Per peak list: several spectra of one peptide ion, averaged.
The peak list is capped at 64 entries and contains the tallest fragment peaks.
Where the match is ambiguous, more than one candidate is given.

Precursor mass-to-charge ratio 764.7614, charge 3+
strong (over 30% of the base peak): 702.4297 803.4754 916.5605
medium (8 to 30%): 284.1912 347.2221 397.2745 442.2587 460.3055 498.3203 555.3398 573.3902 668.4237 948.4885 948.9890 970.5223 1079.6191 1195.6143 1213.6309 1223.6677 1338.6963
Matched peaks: {"347.2221": "y3+ +LSK", "460.3055": "y4+ +L", "573.3902": "y5+ +L", "702.4297": "y6+ +E", "803.4754": "y7+ +T", "916.5605": "y8+ +L", "1079.6191": "y9+ +Y", "1223.6677": "y11+ +GS", "1338.6963": "y12+ +D", "948.4885": "y18++", "284.1912": "b3+ +VAL", "397.2745": "b4+ +I", "498.3203": "b5+ +T", "555.3398": "b6+ +G", "668.4237": "b7+ +I", "1213.6309": "b13+", "1195.6143": "b13-H2O+", "948.9890": "y18++ iso1"}
Shortlist:
- VALITGITGQDGSYLTELLLSK | firm, 99%
Modifications: none | Cleavages seen: 14 of 21

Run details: Source organism: Zea mays. Fragmentation = CID.